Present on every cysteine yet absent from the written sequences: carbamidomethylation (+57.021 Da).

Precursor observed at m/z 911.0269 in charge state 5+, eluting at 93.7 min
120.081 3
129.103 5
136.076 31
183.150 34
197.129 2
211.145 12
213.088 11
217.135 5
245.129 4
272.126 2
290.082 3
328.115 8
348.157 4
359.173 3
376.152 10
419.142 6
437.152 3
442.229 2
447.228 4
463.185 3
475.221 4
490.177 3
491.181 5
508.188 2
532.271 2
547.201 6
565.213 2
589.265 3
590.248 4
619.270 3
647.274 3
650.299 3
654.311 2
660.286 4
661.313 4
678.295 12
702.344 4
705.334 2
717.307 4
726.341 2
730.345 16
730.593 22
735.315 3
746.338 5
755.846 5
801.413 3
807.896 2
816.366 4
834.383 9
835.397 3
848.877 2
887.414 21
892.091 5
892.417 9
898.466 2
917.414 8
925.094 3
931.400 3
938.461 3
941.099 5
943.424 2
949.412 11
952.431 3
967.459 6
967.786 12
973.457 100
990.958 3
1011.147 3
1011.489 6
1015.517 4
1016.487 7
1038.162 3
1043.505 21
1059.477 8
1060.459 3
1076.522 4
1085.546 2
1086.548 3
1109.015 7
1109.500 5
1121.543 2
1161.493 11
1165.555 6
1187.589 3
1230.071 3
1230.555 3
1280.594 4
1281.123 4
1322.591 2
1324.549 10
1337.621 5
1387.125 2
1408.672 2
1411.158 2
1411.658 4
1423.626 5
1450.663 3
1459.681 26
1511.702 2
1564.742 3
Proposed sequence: ECFAGLGVDPDYVPIPFNTELVHFHADYCTAKPEEQQEK
Conf.: 0.99
Not ruled out: none in contention
Mods: only the fixed ones | Chemical formula: C204H296N50O65S2 | Error: +3.2 ppm | Explained intensity: 77% | Backbone bonds with an ion: 30 of 38 | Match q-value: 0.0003 | Protein: Alpha-fetoprotein-like (LOC110089918, A0A6J0V7Y0) | Location: 513-551 | Protein's organism: Pogona vitticeps | Measured neutral mass: 4550.098 Da | Residues the ladder does not order: E1-C2, P10-D11, A26-D27, Y28-C29, P33-E34, Q36-K39
Annotated peaks: 532.271 = y4 | 661.313 = y5 +E | 887.414 = y7 +PE | 1015.517 = y8 +K | 1086.548 = y9 +A | 1187.589 = y10 +T | 755.846 = y12^2+ +YC | 848.877 = y14^2+ +AD | 917.414 = y15^2+ +H | 990.958 = y16^2+ +F | 1059.477 = y17^2+ +H | 1109.015 = y18^2+ +V | 1165.555 = y19^2+ +L | 1230.071 = y20^2+ +E | 1280.594 = y21^2+ +T | 1337.621 = y22^2+ +N | 892.091 = y22^3+ | 1411.158 = y23^2+ +F | 941.099 = y23^3+ | 1459.681 = y24^2+ +P | 973.457 = y24^3+ | 1011.147 = y25^3+ +I | 1564.742 = y26^2+ +P | 1043.505 = y26^3+ | 1076.522 = y27^3+ +V | 290.082 = b2 +EC | 437.152 = b3 +F | 508.188 = b4 +A | 565.213 = b5 +G | 678.295 = b6 +L | 735.315 = b7 +G | 834.383 = b8 +V | 949.412 = b9 +D | 1161.493 = b11 +PD | 1324.549 = b12 +Y | 1423.626 = b13 +V | 129.103 = y1-18 | 1450.663 = y24-18^2+ | 419.142 = b3-18 | 490.177 = b4-18 | 547.201 = b5-18 | 660.286 = b6-18 | 717.307 = b7-18 | 816.366 = b8-18 | 931.400 = b9-18 | 650.299 = a6 | 183.150 = internal PI-28 | 197.129 = internal VP | 211.145 = internal PI | 213.088 = internal DP | 217.135 = internal PF-28 | 245.129 = internal PF | 272.126 = internal GVD | 328.115 = internal DPD | 359.173 = internal PFN | 376.152 = internal PDY | 475.221 = internal PDYV | 491.181 = internal DPDY | 589.265 = internal PFNTE | 702.344 = internal PFNTEL | 120.081 = imm(F) | 136.076 = imm(Y) | 1011.489 = y25^3+ iso1 | 1411.658 = y23^2+ iso1

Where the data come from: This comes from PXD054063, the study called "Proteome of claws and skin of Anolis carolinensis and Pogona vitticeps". Species in the dataset: Anolis carolinensis and Pogona vitticeps. Tissue lysed in urea/thiourea/CHAPSO/DTT at 70 °C, homogenized, reduced, alkylated, SP3 bead cleanup, trypsin/LysC digestion, SPE; nano-LC Ultimate 3000 with Orbitrap Exploris 480 and FAIMS. Recorded for this sample: material: back skin. Digestion of the proteins employed trypsin. MS/MS on Orbitrap Exploris 480, fragmentation by HCD.